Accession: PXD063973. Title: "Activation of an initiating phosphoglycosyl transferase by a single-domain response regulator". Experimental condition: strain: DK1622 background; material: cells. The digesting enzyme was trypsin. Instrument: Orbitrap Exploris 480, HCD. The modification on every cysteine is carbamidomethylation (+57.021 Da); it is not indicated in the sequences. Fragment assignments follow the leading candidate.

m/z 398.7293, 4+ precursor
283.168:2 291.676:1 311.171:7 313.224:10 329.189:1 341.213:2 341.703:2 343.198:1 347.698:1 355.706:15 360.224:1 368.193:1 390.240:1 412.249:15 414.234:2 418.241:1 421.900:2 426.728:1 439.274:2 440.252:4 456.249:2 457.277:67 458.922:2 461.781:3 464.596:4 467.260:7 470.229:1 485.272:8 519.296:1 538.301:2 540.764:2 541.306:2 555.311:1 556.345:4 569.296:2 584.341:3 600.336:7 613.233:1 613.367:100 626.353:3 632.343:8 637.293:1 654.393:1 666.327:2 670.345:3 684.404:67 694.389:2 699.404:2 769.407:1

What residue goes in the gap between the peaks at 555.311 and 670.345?
That is a gap of 115.034, so it matches aspartate (D) (residue mass 115.027).

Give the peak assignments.
329.19 (y3); 291.68 (y5^2); 355.71 (y7^2); 412.25 (y8^2); 461.78 (y9^2); 519.30 (y10^2); 632.34 (y12^2); 464.60 (y13^3); 555.31 (b5); 670.35 (b6); 769.41 (b7)

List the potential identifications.
TVKPEDVLGAPRPGR
Reliability: confident

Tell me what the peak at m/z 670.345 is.
The identity of the m/z 670.345 peak is b6: the first 6 residues (TVKPED), charge 1+.

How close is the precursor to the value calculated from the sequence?
The m/z calculates to 398.7283, so the error is +2.4 ppm.

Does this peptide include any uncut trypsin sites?
It has none.

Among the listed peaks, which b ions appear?
b5, b6 and b7.